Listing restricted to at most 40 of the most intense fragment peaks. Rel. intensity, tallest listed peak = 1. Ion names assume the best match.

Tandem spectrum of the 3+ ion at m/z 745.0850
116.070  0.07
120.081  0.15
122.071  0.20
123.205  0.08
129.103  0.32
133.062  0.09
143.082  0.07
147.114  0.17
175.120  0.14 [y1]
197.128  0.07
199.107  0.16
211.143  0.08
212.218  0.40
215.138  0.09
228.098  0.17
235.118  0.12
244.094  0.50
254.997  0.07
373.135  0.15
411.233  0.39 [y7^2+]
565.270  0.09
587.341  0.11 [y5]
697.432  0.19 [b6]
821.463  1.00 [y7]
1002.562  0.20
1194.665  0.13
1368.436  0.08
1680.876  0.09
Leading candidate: KNLIEVPM[+15.9949]VGTTIPHEIIGR
Estimated confidence: 60%
Runners-up: something unlisted (prob. 40%)
Neutral mass: 2232.233 Da

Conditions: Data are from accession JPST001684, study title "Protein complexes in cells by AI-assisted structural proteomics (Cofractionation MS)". Derived from Bacillus subtilis subsp. subtilis str. 168. Experimental condition: strain: 168. Enzyme: trypsin. The mass spectrometer was Q Exactive.